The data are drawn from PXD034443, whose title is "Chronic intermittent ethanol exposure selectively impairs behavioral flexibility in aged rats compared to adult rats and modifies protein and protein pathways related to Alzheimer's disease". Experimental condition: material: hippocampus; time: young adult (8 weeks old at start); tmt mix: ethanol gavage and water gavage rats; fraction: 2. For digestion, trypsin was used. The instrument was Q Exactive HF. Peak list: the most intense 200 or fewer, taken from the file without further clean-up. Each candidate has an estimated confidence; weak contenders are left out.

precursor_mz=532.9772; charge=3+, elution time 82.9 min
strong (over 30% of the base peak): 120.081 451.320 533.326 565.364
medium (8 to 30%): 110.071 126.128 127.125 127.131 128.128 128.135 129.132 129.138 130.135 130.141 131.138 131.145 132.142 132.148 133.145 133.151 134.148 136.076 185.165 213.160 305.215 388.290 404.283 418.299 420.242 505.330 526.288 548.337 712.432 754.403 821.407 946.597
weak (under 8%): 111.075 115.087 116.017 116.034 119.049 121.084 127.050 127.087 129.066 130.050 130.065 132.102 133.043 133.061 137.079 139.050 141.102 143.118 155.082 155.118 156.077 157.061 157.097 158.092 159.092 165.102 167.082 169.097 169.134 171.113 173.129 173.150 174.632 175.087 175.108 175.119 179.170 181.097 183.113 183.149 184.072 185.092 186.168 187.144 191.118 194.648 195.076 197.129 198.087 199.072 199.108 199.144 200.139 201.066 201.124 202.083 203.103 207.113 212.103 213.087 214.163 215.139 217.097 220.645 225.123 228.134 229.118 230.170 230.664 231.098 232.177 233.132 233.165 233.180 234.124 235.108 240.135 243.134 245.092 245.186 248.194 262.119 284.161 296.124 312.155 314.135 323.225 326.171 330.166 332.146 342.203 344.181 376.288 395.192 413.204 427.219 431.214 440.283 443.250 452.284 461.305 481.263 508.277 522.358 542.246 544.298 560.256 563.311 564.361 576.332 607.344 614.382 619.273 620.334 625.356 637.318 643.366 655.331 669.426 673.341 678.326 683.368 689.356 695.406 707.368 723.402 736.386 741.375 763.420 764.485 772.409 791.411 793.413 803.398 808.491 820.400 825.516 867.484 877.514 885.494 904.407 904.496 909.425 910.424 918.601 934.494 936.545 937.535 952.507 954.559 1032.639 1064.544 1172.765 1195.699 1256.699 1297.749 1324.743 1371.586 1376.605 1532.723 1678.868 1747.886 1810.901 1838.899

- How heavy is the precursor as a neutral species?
  Neutral mass: 1595.910 Da; formula: (m/z − 1.00728) × 3.

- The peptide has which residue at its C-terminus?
  Lysine (K)

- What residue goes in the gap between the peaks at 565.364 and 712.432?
  Peak-to-peak difference 147.068; matches phenylalanine (F), residue mass 147.068.

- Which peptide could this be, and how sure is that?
  VLETTVEIFNK(tmtpro) [99%]

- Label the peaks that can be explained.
  y1 451.320, y2 565.364, y3 712.432, y4 825.516, y5 954.559, b2 213.160, b3 342.203, b4 443.250, b5 544.298, b6 643.366, b7 772.409, b8 885.494, y2-NH3 548.337, y3-NH3 695.406, y4-NH3 808.491, y5-H2O 936.545, y5-NH3 937.535, b5-H2O 526.288, b6-H2O 625.356, b7-H2O 754.403, b8-H2O 867.484, a2 185.165, internal-TV-CO 173.129, internal-TT-CO 175.108, internal-TV-H2O 183.113, internal-TT-H2O 185.092, internal-TV 201.124, internal-TT 203.103, internal-ET-H2O 213.087, internal-LE-CO 215.139, internal-LE-H2O 225.123, internal-VE 229.118, internal-ET 231.098, internal-FN-CO 234.124, internal-LE 243.134, internal-FN 262.119, internal-TVE-H2O 312.155, internal-ETT-H2O 314.135, internal-LET-H2O 326.171, internal-TVE 330.166, internal-ETT 332.146, internal-LET 344.181, internal-ETTV 431.214, immonium F 120.081, tag ion 305.215, tag reporter 126.128, tag reporter 127.125, tag reporter 127.131, tag reporter 128.128, tag reporter 128.135, tag reporter 129.132, tag reporter 129.138, tag reporter 130.135, tag reporter 130.141, tag reporter 131.138, tag reporter 131.145, tag reporter 132.142, tag reporter 132.148, tag reporter 133.145, tag reporter 133.151, tag reporter 134.148, immonium F isotope 121.084, a2 isotope 186.168, b2 isotope 214.163

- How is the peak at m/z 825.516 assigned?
  The identity of the m/z 825.516 peak is y4: the last 4 residues (IFNK), charge 1+.

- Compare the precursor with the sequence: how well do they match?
  m/z calculated: 532.9771. Resulting error: +0.2 ppm.

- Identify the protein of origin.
  Vacuolar protein sorting-associated protein 35 (Vps35, A0A8I6AI89), residues 372 to 382.